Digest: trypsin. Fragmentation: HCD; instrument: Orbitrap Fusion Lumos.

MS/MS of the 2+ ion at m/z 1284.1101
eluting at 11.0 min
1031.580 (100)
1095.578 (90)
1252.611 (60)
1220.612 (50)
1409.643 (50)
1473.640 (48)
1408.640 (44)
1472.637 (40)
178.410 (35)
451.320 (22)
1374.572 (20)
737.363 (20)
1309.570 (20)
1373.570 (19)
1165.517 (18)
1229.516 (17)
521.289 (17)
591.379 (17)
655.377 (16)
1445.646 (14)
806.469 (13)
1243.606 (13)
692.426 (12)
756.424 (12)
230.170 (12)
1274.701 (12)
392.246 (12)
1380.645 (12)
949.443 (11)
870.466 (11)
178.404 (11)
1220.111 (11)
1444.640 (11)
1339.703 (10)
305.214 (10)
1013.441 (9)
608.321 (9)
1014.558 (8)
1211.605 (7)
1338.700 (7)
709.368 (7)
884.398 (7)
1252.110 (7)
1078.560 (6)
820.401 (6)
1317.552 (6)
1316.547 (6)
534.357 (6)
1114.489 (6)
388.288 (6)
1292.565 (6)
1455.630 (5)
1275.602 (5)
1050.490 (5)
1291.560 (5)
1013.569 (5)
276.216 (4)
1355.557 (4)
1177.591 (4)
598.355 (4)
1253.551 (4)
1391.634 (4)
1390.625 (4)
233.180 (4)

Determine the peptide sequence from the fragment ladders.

Taking the precursor at m/z 1284.1101 with its charge of 2+, we get a neutral mass of 2566.206 Da.

The y series is read from the C-terminus and starts from water plus a proton (19.018):
y1 451.320: +432.302 = K(+304.21)
y2 598.355: +147.035 = M(+15.99)
y3 655.377: +57.022 = G
y4 756.424: +101.047 = T
y5 870.466: +114.042 = N
y7 1095.578: +225.112 = a gap consistent with P + Q
y 1338.700: +243.122 = a gap consistent with R + S
Spacing between the final y ion and MH+: 1228.51 = a gap of unknown composition

b ladder, read from the N-terminal end, beginning with a proton (1.007):
b1 392.246: +391.239 = S with the terminal +304.21
b2 521.289: +129.043 = E
b3 608.321: +87.032 = S
b4 737.363: +129.042 = E
b5 884.398: +147.035 = M(+15.99)
b6 1013.441: +129.043 = E
b7 1114.489: +101.048 = T
b8 1229.516: +115.027 = D
b9 1316.547: +87.031 = S
b10 1373.570: +57.023 = G
b11 1472.637: +99.067 = V

These steps get as far as [+304.2071]-SESEM[+15.9949]ETDSGV[225.112]NTGM[+15.9949]K[+304.2071], leaving the gaps open.

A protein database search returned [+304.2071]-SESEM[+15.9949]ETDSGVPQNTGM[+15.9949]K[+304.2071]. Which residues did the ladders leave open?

225.112: PQ, 225.111 by calculation
The whole peptide comes to 2566.202 Da, against 2566.206 measured.

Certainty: 99%
Marked peaks: y7-CH4SO at 1031.580, y7 at 1095.578, b11-CH4SO+i at 1409.643, b11+i at 1473.640, b11-CH4SO at 1408.640, b11 at 1472.637, y1 at 451.320, b10+i at 1374.572, b4 at 737.363, b10-CH4SO at 1309.570, b10 at 1373.570, b8-CH4SO at 1165.517, b8 at 1229.516, b2 at 521.289, y3-CH4SO at 591.379, y3 at 655.377, a11+i at 1445.646, y5-CH4SO at 806.469, y4-CH4SO at 692.426, y4 at 756.424, y10-CH4SO at 1274.701, b1 at 392.246, b6-CH4SO at 949.443, y5 at 870.466, a11 at 1444.640, y10+i at 1339.703, whole tag at 305.214, b6 at 1013.441, b3 at 608.321, y10 at 1338.700, a4 at 709.368, b5 at 884.398, parent-CH4SO²⁺ at 1252.110, y7-NH3 at 1078.560, b5-CH4SO at 820.401, b9+i at 1317.552, b9 at 1316.547, y2-CH4SO at 534.357, b7 at 1114.489, parent-NH3²⁺ at 1275.602, b7-CH4SO at 1050.490, b10-H2O at 1355.557, y2 at 598.355